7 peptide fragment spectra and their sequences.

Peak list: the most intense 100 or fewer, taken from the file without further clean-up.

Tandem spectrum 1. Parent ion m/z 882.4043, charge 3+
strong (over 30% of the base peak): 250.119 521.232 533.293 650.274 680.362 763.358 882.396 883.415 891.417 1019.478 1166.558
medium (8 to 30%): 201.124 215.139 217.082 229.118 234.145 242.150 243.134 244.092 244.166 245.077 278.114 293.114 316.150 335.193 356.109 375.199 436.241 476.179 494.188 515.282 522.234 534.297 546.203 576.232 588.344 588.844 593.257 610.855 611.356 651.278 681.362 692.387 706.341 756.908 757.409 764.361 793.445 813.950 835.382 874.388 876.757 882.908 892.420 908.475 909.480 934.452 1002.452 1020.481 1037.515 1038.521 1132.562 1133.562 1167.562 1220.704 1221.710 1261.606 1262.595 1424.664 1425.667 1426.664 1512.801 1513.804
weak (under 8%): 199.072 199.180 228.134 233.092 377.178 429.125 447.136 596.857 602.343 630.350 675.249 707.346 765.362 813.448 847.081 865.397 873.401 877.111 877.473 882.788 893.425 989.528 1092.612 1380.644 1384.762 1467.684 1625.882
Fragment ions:
234.145 y(2)
335.193 y(3)
436.241 y(4)
533.293 y(5)
680.362 y(6)
793.445 y(7)
908.475 y(8)
1037.515 y(9)
1166.558 y(10)
1380.644 y(12)
1467.684 y(13)
278.114 b(2)
494.188 b(4)
593.257 b(5)
706.341 b(6)
835.382 b(7)
934.452 b(8)
515.282 y(5)-H2O
476.179 b(4)-H2O
576.232 b(5)-NH3
250.119 a(2)
316.150 int. SEV
447.136 int. DESD
534.297 y(5) 13C
681.362 y(6) 13C
707.346 b(6) 13C
909.480 y(8) 13C
1038.521 y(9) 13C
1167.562 y(10) 13C
Plausible peptides:
1) NYSEVIEVDESDVEEDIFPTTSK	0.99

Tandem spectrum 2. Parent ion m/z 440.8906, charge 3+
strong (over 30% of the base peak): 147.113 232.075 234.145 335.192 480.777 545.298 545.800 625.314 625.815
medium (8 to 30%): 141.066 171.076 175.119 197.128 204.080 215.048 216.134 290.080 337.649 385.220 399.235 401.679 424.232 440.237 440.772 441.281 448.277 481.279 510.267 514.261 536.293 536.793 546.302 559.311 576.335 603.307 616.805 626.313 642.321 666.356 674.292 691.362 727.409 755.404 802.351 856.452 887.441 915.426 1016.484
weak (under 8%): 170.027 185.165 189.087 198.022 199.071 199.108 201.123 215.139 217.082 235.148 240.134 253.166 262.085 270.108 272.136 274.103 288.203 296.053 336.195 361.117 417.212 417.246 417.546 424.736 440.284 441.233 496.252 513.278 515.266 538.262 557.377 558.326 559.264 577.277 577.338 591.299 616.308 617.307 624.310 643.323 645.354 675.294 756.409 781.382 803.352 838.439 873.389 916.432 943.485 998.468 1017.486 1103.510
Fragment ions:
147.113 y(1)
234.145 y(2)
335.192 y(3)
448.277 y(4)
576.335 y(5)
691.362 y(6)
424.232 y(7)++
480.777 y(8)++
545.298 y(9)++
625.314 y(10)++
417.212 y(10)+++
232.075 b(2)
361.117 b(3)
873.389 b(7)
216.134 y(2)-H2O
558.326 y(5)-H2O
559.311 y(5)-NH3
536.293 y(9)-H2O++
616.308 y(10)-H2O++
616.805 y(10)-NH3++
204.080 a(2)
171.076 int. TS-H2O
189.087 int. TS
197.128 int. IT-H2O
215.139 int. IT
262.085 int. C[Carbamidomethyl]E-CO
272.136 int. RD
290.080 int. C[Carbamidomethyl]E
385.220 int. IRD
399.235 int. EIR
513.278 int. IRDQ
514.261 int. EIRD
559.264 int. C[Carbamidomethyl]EIR
235.148 y(2) 13C
336.195 y(3) 13C
417.546 y(10)+++ 13C
424.736 y(7)++ 13C
481.279 y(8)++ 13C
515.266 int. EIRD 13C
536.793 y(9)-H2O++ 13C
545.800 y(9)++ 13C
546.302 y(9)++ 13C2
577.338 y(5) 13C
617.307 y(10)-NH3++ 13C
625.815 y(10)++ 13C
626.313 y(10)++ 13C2
Plausible peptides:
1) AC[Carbamidomethyl]EIRDQITSK	0.99

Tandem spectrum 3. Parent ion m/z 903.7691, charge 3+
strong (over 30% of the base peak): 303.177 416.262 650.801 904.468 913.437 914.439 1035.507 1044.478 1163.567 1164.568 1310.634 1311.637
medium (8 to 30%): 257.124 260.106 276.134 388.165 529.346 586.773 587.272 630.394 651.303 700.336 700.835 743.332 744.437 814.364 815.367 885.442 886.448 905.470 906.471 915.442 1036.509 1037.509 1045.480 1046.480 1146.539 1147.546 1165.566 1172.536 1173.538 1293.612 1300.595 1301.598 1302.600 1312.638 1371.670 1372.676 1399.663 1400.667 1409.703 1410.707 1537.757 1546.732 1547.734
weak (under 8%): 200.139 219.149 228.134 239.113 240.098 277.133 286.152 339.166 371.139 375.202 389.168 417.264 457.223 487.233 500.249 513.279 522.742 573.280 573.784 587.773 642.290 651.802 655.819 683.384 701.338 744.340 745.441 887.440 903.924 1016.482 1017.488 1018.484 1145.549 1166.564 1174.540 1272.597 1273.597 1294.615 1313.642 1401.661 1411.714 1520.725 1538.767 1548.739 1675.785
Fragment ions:
303.177 y(2)
416.262 y(3)
529.346 y(4)
630.394 y(5)
744.437 y(6)
1035.507 y(8)
1163.567 y(9)
1310.634 y(10)
655.819 y(10)++
1409.703 y(11)
1537.757 y(12)
500.249 b(4)
743.332 b(6)
814.364 b(7)
913.437 b(8)
457.223 b(8)++
1044.478 b(9)
522.742 b(9)++
1172.536 b(10)
586.773 b(10)++
1300.595 b(11)
650.801 b(11)++
1399.663 b(12)
700.336 b(12)++
1546.732 b(13)
286.152 y(2)-NH3
887.440 y(7)-NH3
1018.484 y(8)-NH3
1145.549 y(9)-H2O
1146.539 y(9)-NH3
573.280 y(9)-H2O++
1293.612 y(10)-NH3
1520.725 y(12)-NH3
642.290 b(11)-NH3++
885.442 a(8)
1016.482 a(9)
1272.597 a(11)
1371.670 a(12)
200.139 int. QV-CO
228.134 int. QV
257.124 int. QQ
260.106 int. MQ
276.134 int. FQ
375.202 int. QVF
388.165 int. MQQ
487.233 int. VMQQ
513.279 int. DLRQ
389.168 int. MQQ 13C
417.264 y(3) 13C
573.784 y(9)-H2O++ 13C
587.272 b(10)++ 13C
587.773 b(10)++ 13C2
651.303 b(11)++ 13C
651.802 b(11)++ 13C2
700.835 b(12)++ 13C
701.338 b(12)++ 13C2
744.340 b(6) 13C
745.441 y(6) 13C
815.367 b(7) 13C
886.448 a(8) 13C
914.439 b(8) 13C
915.442 b(8) 13C2
1017.488 a(9) 13C
1036.509 y(8) 13C
1037.509 y(8) 13C2
1045.480 b(9) 13C
1046.480 b(9) 13C2
1147.546 y(9)-NH3 13C
1164.568 y(9) 13C
1165.566 y(9) 13C2
1166.564 y(9) 13C3
1173.538 b(10) 13C
1174.540 b(10) 13C2
1273.597 a(11) 13C
1294.615 y(10)-NH3 13C
1301.598 b(11) 13C
1302.600 b(11) 13C2
1311.637 y(10) 13C
1312.638 y(10) 13C2
1313.642 y(10) 13C3
1372.676 a(12) 13C
1400.667 b(12) 13C
1401.661 b(12) 13C2
1410.707 y(11) 13C
1411.714 y(11) 13C2
1538.767 y(12) 13C
1547.734 b(13) 13C
1548.739 b(13) 13C2
Plausible peptides:
1) DDLRQDAVMQQVFQMC[Carbamidomethyl]NTLLQR	0.99

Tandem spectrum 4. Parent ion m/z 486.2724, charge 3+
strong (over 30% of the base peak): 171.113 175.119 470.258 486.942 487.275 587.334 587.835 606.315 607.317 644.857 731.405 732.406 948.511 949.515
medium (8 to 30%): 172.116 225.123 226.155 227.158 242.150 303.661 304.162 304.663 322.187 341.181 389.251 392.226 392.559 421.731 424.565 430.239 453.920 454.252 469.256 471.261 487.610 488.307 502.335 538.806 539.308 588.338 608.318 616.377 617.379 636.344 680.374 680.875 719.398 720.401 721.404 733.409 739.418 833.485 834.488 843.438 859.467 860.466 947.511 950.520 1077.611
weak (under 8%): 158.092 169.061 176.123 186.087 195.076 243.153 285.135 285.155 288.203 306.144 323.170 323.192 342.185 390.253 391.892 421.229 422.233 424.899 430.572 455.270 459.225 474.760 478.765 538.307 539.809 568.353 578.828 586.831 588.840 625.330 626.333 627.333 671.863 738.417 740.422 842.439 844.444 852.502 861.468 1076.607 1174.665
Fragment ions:
175.119 y(1)
322.187 y(2)
469.256 y(3)
606.315 y(4)
303.661 y(4)++
719.398 y(5)
947.511 y(7)
538.307 y(8)++
586.831 y(9)++
171.113 b(2)
285.155 b(3)
625.330 b(6)
738.417 b(7)
158.092 y(1)-NH3
607.317 b(6)-H2O
304.162 b(6)-H2O++
720.401 b(7)-H2O
833.485 b(8)-H2O
341.181 int. PKD
172.116 b(2) 13C
176.123 y(1) 13C
304.663 b(6)-H2O++ 13C
323.192 y(2) 13C
342.185 int. PKD 13C
608.318 b(6)-H2O 13C
721.404 b(7)-H2O 13C
834.488 b(8)-H2O 13C
Plausible peptides:
1) VANPKDIIHFFR	0.99

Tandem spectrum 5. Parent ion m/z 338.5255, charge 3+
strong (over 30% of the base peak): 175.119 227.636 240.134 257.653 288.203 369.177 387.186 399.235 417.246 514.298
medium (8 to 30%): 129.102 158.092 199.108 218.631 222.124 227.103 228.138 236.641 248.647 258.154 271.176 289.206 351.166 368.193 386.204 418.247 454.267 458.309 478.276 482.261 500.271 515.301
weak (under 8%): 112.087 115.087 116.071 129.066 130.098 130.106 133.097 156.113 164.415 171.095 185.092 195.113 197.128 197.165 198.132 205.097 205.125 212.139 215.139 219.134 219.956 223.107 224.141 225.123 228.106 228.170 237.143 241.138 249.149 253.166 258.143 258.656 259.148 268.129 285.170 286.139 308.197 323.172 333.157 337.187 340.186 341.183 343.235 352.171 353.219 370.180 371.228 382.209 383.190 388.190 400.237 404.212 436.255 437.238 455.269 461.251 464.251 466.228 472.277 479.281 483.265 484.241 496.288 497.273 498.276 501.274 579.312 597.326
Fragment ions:
175.119 y(1)
288.203 y(2)
417.246 y(3)
514.298 y(4)
257.653 y(4)++
258.143 b(2)
387.186 b(3)
500.271 b(4)
597.326 b(5)
158.092 y(1)-NH3
271.176 y(2)-NH3
399.235 y(3)-H2O
496.288 y(4)-H2O
497.273 y(4)-NH3
248.647 y(4)-H2O++
240.134 b(2)-H2O
369.177 b(3)-H2O
185.092 b(3)-H2O++
482.261 b(4)-H2O
579.312 b(5)-H2O
472.277 a(4)
199.108 int. PE-CO
227.103 int. PE
340.186 int. EIP
353.219 int. KEI-H2O
371.228 int. KEI
112.087 Imm-R-NH3
228.106 int. PE 13C
241.138 b(2)-H2O 13C
249.149 y(4)-H2O++ 13C
258.154 y(4)++ 13C
258.656 y(4)++ 13C2
289.206 y(2) 13C
370.180 b(3)-H2O 13C
388.190 b(3) 13C
400.237 y(3)-H2O 13C
418.247 y(3) 13C
483.265 b(4)-H2O 13C
498.276 y(4)-NH3 13C
501.274 b(4) 13C
515.301 y(4) 13C
Plausible peptides:
1) EKEIPELR	0.99

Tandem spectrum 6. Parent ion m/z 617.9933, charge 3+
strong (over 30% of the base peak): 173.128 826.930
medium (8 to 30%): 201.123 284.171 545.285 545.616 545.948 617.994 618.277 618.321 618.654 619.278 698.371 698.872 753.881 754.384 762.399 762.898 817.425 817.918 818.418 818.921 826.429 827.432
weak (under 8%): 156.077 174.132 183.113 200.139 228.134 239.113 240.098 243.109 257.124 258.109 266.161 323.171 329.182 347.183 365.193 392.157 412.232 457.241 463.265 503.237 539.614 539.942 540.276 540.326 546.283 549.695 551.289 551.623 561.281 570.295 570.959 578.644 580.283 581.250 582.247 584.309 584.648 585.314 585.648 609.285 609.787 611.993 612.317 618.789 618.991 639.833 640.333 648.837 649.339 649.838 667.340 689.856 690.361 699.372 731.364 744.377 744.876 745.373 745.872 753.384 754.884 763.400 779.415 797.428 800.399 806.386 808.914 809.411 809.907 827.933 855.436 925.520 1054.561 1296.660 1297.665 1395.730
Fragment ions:
284.171 y(2)
412.232 y(3)
540.326 y(4)
797.428 y(6)
925.520 y(7)
463.265 y(7)++
1054.561 y(8)
1296.660 y(10)
648.837 y(10)++
1395.730 y(11)
698.371 y(11)++
762.399 y(12)++
826.429 y(13)++
551.289 y(13)+++
584.309 y(14)+++
201.123 b(2)
329.182 b(3)
457.241 b(4)
266.161 y(2)-H2O
779.415 y(6)-H2O
639.833 y(10)-H2O++
689.856 y(11)-NH3++
753.881 y(12)-NH3++
817.425 y(13)-H2O++
817.918 y(13)-NH3++
183.113 b(2)-H2O
173.128 a(2)
611.993 precursor-H2O+++
612.317 precursor-NH3+++
617.994 precursor+++
200.139 int. VQ-CO
228.134 int. VQ
240.098 int. QE-H2O
243.109 int. NQ
257.124 int. QQ
258.109 int. QE
174.132 a(2) 13C
551.623 y(13)+++ 13C
584.648 y(14)+++ 13C
649.339 y(10)++ 13C
649.838 y(10)++ 13C2
690.361 y(11)-NH3++ 13C
698.872 y(11)++ 13C
699.372 y(11)++ 13C2
754.384 y(12)-NH3++ 13C
754.884 y(12)-NH3++ 13C2
762.898 y(12)++ 13C
763.400 y(12)++ 13C2
818.418 y(13)-NH3++ 13C
818.921 y(13)-NH3++ 13C2
826.930 y(13)++ 13C
827.432 y(13)++ 13C2
827.933 y(13)++ 13C3
1297.665 y(10) 13C
Plausible peptides:
1) TVQQVNQEKQEKQHK	0.99

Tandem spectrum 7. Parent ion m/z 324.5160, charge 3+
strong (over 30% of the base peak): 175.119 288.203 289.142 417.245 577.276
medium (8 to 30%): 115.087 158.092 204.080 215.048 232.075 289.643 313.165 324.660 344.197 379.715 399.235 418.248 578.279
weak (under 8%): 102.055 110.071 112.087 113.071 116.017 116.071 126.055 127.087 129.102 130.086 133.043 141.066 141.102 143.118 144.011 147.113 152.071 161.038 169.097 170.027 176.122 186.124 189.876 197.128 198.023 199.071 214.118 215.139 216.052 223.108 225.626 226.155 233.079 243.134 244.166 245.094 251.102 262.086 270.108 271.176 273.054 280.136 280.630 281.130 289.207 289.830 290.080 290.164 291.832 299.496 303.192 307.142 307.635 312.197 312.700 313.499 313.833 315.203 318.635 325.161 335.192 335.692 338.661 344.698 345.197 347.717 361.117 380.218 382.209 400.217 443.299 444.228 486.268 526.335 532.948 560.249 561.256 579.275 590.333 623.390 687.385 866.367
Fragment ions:
147.113 y(1)
244.166 y(2)
315.203 y(3)
443.299 y(4)
590.333 y(5)
687.385 y(6)
344.197 y(6)++
379.715 y(7)++
214.118 b(2)
382.209 b(4)
129.102 y(1)-H2O
130.086 y(1)-NH3
226.155 y(2)-H2O
526.335 y(5)-CH4SO
623.390 y(6)-CH4SO
312.197 y(6)-CH4SO++
347.717 y(7)-CH4SO++
186.124 a(2)
486.268 precursor++
312.700 y(6)-CH4SO++ 13C
344.698 y(6)++ 13C
345.197 y(6)++ 13C2
380.218 y(7)++ 13C
Plausible peptides:
1) NVAPM[Oxidation]KAPK	0.90

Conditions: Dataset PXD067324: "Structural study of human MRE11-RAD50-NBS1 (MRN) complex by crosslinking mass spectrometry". Species: Homo sapiens. Crosslinking mass spectrometry of purified recombinant human MRE11-RAD50-NBS1 (MRN) complex bound to DNA in the presence of ATM, to support cryo-EM structural models of DNA end sensing. One crosslinked gel sample was injected twice with two stepped collision energy settings. The peptides come from proteins digested with trypsin. The mass spectrometer used for acquisition was Orbitrap Exploris 480. Note that fragments of known charge are reported as if singly charged.